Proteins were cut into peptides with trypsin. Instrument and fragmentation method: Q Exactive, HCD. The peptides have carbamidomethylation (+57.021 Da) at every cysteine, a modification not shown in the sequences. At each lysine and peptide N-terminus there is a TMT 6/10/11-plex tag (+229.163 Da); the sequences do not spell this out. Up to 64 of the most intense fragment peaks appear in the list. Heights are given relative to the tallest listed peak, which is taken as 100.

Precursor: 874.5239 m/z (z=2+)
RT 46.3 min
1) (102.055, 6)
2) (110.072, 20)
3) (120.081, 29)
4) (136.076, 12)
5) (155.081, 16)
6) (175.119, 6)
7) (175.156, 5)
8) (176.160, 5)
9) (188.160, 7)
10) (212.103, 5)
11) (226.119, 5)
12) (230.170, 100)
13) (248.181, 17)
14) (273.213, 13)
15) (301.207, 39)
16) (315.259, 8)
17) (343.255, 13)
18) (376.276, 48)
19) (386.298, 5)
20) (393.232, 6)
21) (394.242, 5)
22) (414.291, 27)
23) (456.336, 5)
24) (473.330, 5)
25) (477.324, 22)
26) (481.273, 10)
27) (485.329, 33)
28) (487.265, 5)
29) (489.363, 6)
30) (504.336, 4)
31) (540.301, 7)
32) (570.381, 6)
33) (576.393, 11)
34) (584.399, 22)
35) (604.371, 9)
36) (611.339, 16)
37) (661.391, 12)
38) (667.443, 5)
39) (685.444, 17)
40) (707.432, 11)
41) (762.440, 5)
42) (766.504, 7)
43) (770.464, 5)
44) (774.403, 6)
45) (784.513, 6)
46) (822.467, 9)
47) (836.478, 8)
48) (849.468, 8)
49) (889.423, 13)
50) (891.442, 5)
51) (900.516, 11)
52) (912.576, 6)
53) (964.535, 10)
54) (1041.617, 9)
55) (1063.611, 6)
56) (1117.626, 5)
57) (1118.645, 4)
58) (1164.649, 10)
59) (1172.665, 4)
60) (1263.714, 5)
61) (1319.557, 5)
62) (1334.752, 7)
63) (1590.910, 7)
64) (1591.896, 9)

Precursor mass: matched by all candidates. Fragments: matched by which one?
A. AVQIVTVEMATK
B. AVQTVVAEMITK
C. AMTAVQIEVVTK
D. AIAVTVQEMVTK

AIAVTVQEMVTK, choice D. Ion types: b and y; matched: 3 for A, 3 for B, 5 for C and 19 for D.

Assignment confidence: very strong
Ion assignments: 376.28 is y_1 +K, 477.32 is y_2 +T, 576.39 is y_3 +V, 707.43 is y_4 +M, 836.48 is y_5 +E, 964.54 is y_6 +Q, 1063.61 is y_7 +V, 1164.65 is y_8 +T, 1263.71 is y_9 +V, 1334.75 is y_10 +A, 301.21 is b_1 +A, 414.29 is b_2 +I, 485.33 is b_3 +A, 584.40 is b_4 +V, 685.44 is b_5 +T, 784.51 is b_6 +V, 912.58 is b_7 +Q, 1041.62 is b_8 +E, 1172.67 is b_9 +M, 667.44 is b_5-H2O, 766.50 is b_6-H2O, 273.21 is a_1, 386.30 is a_2, 102.06 is immonium E, 230.17 is cleaved tag